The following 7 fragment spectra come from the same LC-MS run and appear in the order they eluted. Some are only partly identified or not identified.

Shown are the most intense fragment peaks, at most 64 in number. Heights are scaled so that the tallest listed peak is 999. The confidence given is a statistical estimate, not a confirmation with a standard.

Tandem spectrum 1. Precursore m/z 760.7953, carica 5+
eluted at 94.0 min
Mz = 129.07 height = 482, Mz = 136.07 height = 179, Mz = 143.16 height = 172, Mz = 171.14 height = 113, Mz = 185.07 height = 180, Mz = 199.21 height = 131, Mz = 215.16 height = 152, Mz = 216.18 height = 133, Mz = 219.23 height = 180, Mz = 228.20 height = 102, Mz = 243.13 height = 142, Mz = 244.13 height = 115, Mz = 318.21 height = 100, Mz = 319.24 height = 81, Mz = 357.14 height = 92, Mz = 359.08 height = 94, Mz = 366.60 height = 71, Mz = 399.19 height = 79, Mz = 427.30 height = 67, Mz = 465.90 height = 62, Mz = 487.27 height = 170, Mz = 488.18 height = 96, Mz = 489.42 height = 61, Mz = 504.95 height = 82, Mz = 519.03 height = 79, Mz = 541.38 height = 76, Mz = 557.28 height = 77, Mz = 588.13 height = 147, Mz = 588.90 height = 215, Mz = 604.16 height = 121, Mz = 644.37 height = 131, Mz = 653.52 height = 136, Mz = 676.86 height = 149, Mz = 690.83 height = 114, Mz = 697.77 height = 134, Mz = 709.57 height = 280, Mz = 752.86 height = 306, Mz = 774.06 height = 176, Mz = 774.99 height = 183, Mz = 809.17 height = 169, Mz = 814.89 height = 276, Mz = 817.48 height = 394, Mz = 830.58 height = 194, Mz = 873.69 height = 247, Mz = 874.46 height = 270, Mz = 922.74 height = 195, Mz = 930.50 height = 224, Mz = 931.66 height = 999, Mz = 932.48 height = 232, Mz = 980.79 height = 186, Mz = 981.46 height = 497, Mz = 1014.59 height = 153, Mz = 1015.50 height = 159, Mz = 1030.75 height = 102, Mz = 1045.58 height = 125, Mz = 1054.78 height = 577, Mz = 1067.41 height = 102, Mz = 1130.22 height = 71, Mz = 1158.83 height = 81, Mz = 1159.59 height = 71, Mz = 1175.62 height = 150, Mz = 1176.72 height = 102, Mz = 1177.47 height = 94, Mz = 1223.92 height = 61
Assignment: IVKPNGEKPDEFESGISQALLELEMN(+0.98)SDLKAQLR
Certainty: 50%
Lower-ranked matches: IVKPN(+0.98)GEKPDEFESGISQALLELEMNSDLKAQLR, 25%; IVKPNGEKPDEFESGISQ(+0.98)ALLELEMNSDLKAQLR, 15%
Annotation, assuming the first: b3++ 171.14, a2 185.07, y3-NH3 399.19, y8++ 465.90, y4 487.27, y10++ 588.90, y11++ 653.52, y8 930.50, y18++ 1030.75, y9 1045.58

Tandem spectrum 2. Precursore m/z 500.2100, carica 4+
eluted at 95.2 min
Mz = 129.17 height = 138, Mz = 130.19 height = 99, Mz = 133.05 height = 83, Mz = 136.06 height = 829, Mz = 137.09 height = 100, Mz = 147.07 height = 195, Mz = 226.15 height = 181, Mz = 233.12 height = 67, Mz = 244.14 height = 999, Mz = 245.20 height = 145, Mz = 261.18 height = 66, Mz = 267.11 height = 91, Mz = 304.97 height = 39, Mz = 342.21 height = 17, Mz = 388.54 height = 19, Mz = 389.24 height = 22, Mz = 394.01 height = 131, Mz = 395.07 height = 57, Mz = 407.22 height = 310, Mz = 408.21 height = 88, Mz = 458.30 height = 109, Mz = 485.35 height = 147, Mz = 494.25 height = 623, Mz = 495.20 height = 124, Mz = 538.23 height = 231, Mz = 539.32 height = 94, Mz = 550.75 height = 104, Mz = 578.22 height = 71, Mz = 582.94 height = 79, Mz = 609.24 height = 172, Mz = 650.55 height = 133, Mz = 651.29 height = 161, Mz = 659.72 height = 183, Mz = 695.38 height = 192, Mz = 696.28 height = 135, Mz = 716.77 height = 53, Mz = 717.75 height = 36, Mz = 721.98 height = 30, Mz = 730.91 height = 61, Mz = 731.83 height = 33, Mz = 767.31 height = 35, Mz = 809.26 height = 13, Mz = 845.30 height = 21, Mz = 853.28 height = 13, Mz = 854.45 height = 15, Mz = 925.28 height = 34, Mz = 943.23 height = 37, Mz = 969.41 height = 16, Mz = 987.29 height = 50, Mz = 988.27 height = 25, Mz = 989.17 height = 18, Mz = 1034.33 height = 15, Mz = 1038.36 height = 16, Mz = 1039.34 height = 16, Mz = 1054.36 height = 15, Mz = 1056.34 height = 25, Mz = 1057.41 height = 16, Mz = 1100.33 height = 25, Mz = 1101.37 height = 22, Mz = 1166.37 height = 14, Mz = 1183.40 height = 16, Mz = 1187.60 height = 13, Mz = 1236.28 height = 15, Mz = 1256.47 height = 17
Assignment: YDDITPEDIMSAAMYPK and a calcium ion in place of two protons (+37.947 Da), position not fixed by the fragments
Certainty: 90%
Lower-ranked matches: none close
Annotation: imm(Y) 136.06, y1 147.07, y2-H2O 226.15, y2 244.14, y3-H2O 389.24, b3 394.01, y3 407.22, y3 13C 408.21, b8-H2O++ 485.35, b8++ 494.25, y4 538.23, y4 13C 539.32, b9++ 550.75, y10++ 582.94, y5 609.24, b11++ 659.72, b12++ 695.38, b13-H2O++ 721.98, b13++ 730.91, y7 767.31, b8 987.29, b8 13C 988.27, b9 1100.33

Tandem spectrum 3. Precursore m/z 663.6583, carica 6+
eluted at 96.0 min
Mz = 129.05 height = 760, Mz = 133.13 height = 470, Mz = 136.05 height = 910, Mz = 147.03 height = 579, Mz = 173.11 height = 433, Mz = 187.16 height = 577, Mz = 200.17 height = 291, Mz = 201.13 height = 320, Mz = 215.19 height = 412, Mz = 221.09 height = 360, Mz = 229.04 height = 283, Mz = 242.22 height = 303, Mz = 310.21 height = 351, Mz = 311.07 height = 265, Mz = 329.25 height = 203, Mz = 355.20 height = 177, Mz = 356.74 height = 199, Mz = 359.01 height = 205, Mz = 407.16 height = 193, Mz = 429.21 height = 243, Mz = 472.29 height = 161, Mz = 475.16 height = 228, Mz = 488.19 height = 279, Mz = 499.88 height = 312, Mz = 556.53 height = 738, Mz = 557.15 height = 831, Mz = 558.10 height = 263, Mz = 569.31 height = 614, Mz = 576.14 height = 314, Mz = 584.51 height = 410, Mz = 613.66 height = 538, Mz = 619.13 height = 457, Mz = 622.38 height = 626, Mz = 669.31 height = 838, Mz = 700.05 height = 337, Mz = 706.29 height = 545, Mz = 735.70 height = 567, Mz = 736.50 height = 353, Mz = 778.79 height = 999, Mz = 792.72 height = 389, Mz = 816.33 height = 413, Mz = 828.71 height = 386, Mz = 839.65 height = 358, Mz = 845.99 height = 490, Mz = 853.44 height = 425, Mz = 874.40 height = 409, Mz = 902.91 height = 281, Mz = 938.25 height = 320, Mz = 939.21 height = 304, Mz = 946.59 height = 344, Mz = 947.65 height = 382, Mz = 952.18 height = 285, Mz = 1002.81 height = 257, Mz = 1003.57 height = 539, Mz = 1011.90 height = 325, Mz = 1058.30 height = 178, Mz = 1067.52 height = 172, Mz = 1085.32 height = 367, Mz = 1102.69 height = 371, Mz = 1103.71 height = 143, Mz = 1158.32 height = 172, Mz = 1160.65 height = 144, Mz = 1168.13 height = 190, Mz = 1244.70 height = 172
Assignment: YGAQLSHIQNMISSLEAQLADLRSDMERQNHEYK picked at isotope +1
Certainty: 85%
Lower-ranked matches: none close
Molecular formula: C168H267N51O57S2
Order not fixed by the main ion series: Y1-G2, A3-Q9, N10-M11, L15-E16, A17-L19, A20-E27, R28-N30, H31-E32
Annotation: y1-H2O 129.05, imm(Y) 136.05, y1 147.03, b2 221.09, y2 310.21, y7++ 488.19, b9++ 499.88, y4 576.14, b11++ 622.38, y18+++ 735.70, y20+++ 816.33, y13++ or b8-NH3 853.44, y22+++ 874.40, y15++ 946.59, y17-H2O++ 1058.30, y18++ 1102.69, y19-H2O++ 1158.32

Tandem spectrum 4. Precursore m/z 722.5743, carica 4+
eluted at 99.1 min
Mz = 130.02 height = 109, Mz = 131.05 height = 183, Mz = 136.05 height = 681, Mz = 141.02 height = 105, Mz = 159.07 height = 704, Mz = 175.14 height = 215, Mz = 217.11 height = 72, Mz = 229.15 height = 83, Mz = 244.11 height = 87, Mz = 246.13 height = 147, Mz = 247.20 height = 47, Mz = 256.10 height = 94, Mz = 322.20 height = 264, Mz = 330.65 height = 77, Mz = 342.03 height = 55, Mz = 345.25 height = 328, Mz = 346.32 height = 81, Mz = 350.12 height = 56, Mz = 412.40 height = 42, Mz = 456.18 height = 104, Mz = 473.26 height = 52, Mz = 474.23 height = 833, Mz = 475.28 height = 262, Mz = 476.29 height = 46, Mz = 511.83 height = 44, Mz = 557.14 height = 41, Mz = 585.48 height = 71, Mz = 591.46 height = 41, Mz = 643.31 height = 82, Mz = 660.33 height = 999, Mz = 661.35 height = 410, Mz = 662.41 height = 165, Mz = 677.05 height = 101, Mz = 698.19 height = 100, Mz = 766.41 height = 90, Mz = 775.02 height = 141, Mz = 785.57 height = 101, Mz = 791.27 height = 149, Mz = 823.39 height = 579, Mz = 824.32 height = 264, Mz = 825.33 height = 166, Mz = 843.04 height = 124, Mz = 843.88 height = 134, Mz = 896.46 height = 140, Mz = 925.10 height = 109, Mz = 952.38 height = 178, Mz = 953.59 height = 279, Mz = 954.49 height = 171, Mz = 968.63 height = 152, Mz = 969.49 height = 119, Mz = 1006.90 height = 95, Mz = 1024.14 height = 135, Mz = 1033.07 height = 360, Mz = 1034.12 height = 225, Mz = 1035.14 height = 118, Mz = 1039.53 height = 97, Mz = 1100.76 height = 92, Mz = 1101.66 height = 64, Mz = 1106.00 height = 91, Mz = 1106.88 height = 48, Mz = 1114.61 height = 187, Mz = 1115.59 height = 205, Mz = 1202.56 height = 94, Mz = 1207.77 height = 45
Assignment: GTDQDTGIQLEKVFDYSEYWEVAR with a calcium ion in place of two protons (+37.947 Da); the site is not settled
Certainty: 90%
Lower-ranked matches: none close
Annotation: a2 131.05, imm(Y) 136.05, b2-H2O 141.02, y1 175.14, y2-NH3 229.15, y2 246.13, b3-H2O 256.10, y5++ 330.65, y3 345.25, y6++ 412.40, y4-H2O 456.18, y4 474.23, y4 13C 475.28, y5-NH3 643.31, y5 660.33, y5 13C 661.35, y19+++ 791.27, y6 823.39, y6 13C 824.32, b16++ 925.10, y7 952.38, b17++ 968.63, b18-H2O++ 1024.14, b18++ 1033.07, y8 1039.53, b19++ 1114.61, y9 1202.56, b20++ 1207.77

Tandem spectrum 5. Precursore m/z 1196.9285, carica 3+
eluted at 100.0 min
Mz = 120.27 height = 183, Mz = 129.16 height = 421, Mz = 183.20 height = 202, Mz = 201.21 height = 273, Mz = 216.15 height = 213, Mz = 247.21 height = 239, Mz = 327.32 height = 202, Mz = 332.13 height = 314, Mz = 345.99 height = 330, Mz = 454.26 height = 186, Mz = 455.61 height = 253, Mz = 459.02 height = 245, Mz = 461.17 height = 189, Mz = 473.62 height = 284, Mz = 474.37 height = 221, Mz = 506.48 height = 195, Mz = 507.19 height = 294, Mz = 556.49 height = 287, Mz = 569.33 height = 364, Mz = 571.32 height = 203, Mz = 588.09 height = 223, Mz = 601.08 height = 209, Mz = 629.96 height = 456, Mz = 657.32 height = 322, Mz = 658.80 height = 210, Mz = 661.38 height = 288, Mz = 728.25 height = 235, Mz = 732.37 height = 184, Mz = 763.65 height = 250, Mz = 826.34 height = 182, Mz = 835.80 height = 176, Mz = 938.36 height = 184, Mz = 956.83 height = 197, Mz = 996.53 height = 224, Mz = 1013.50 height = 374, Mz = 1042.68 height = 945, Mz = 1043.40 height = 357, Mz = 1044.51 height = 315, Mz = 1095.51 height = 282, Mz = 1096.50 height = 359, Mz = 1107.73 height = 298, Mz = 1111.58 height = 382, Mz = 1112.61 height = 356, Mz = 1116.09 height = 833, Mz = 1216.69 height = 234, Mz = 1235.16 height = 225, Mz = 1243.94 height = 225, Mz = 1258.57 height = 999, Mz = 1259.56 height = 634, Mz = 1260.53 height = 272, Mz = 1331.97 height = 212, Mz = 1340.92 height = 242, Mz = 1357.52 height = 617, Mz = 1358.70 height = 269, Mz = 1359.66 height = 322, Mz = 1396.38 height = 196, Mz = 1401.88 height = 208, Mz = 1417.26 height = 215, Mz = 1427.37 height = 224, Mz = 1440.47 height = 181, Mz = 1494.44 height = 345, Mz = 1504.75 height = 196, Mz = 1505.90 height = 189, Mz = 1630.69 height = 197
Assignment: no reliable match

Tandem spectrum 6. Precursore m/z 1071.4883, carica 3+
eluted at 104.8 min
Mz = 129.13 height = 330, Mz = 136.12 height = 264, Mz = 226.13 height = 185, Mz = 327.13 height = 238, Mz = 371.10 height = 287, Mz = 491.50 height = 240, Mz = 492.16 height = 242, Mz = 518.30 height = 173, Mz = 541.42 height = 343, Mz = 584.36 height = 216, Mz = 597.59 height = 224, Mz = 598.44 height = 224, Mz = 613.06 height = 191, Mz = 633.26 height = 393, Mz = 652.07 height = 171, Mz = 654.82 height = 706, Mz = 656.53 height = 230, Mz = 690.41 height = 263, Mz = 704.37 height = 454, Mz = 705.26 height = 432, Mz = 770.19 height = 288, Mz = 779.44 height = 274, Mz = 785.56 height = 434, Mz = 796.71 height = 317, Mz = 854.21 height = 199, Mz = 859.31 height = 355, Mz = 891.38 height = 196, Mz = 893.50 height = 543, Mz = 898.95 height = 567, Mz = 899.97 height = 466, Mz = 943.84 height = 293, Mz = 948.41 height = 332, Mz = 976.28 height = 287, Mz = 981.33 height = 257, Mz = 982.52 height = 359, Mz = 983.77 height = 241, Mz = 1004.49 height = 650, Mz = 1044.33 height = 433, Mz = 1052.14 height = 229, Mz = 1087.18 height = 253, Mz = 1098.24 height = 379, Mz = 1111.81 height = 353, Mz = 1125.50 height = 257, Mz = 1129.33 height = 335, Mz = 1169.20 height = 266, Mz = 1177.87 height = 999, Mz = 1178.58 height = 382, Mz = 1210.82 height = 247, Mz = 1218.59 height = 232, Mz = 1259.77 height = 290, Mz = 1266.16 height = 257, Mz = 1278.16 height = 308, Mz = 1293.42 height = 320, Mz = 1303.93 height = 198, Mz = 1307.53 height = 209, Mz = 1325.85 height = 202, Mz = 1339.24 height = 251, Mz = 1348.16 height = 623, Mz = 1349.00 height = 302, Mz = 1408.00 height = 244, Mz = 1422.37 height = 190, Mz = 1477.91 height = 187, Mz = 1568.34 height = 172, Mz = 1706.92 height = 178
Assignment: REEAFPHDVINVLADAPNPDDPEDFPALA and a calcium ion in place of two protons (+37.947 Da), position not fixed by the fragments
Certainty: 40%
Lower-ranked matches: none close
Annotation: a1 129.13, y4 371.10, b8++ 492.16, y5 518.30, b9++ 541.42, y6 or b5 633.26, b11++ 654.82, b12++ 704.37, b21+++ 785.56, b14++ 796.71, b15++ 854.21, y8 859.31, b25+++ 948.41, b8 982.52, b27+++ 1004.49, b21++ 1177.87, b24-H2O++ 1339.24, b24++ 1348.16, b15 1706.92

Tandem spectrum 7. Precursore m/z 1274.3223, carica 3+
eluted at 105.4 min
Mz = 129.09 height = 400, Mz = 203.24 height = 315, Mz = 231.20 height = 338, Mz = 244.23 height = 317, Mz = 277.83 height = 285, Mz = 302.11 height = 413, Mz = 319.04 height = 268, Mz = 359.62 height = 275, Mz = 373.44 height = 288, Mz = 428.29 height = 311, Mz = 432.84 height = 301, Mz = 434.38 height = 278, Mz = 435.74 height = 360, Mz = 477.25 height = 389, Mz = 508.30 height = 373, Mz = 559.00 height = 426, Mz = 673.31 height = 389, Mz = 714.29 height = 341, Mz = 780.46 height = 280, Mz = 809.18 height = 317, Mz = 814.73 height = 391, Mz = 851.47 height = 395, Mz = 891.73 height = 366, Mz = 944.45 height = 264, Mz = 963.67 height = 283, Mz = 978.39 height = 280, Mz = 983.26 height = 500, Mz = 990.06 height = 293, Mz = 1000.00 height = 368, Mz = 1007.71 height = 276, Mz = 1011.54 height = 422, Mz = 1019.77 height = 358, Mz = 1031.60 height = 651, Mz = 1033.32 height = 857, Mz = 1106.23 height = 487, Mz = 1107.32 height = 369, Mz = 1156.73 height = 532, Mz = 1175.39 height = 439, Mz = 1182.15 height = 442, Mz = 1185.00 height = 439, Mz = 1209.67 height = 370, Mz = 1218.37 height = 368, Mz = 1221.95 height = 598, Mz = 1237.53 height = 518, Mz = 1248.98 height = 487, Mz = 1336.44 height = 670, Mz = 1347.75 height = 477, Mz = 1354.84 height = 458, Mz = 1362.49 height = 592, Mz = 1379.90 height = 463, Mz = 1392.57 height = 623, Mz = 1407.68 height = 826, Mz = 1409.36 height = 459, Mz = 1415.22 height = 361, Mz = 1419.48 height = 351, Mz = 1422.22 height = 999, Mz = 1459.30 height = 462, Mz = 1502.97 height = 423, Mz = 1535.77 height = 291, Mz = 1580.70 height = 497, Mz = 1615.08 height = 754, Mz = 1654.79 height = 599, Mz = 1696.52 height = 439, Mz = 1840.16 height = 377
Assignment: VMAQYASNITSVLCQFPSQ(+0.98)QIASILDSHAATLQRK
Certainty: 30%
Lower-ranked matches: VMAQYASNITSVLCQFPSQQ(+0.98)IASILDSHAATLQRK, 30%; VMAQYASNITSVLCQ(+0.98)FPSQQIASILDSHAATLQRK, 10%; VMAQYASNITSVLCQFPSQQIASILDSHAATLQRK picked at isotope +1, 5%
Annotation, assuming the first: y1-H2O 129.09, a2 203.24, b2 231.20, b3 302.11, b9 978.39, y9 1011.54, y19++ 1033.32, y22++ 1221.95, y26++ 1422.22, y28++ 1535.77, y30++ 1615.08, y31++ 1696.52

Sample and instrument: The sample under study is from Xenopus laevis. Recorded for this sample: material: egg extract; extract: biotinylated H3.3 N-terminal tail peptide pull-down, streptavidin beads. Digestion of the proteins employed trypsin. The mass spectrometer used was Orbitrap Fusion, with HCD as the fragmentation method. Fragment masses are of low resolution, good to about 0.5 m/z.